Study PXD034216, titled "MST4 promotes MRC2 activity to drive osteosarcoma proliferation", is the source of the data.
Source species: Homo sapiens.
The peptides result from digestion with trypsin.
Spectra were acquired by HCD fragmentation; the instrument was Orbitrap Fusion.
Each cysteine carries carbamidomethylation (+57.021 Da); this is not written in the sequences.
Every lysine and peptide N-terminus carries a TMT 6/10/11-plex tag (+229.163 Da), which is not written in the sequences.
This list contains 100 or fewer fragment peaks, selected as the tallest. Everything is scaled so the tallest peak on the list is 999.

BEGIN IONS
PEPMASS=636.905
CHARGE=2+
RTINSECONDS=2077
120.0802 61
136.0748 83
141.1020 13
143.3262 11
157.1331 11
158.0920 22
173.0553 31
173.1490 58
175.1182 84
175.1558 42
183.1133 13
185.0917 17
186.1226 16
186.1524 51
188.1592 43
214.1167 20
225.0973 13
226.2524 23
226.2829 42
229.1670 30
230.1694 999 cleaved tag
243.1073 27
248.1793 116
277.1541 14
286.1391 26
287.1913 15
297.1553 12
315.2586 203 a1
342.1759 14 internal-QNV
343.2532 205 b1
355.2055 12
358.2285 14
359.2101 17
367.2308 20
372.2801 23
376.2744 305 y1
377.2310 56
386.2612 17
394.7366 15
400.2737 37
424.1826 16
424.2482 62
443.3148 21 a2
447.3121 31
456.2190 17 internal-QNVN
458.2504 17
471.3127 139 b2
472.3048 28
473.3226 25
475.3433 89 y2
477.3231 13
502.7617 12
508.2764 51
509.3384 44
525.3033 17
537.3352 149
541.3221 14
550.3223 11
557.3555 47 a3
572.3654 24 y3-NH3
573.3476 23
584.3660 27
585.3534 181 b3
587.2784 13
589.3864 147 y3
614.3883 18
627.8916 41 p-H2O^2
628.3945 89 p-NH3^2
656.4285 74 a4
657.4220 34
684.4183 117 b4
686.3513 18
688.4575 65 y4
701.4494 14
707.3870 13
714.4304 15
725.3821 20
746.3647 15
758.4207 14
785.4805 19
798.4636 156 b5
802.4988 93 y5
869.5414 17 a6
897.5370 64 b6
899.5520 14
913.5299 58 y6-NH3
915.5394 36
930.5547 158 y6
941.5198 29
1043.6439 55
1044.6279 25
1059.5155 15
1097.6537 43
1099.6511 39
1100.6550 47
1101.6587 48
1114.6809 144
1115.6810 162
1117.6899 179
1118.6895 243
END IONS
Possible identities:
  IQNVNVK | 0.99
Cleavages seen: 6 of 6; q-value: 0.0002; From protein: Protein ELYS (AHCTF1, Q8WYP5); Position in protein: 1746-1752; Taxon: Homo sapiens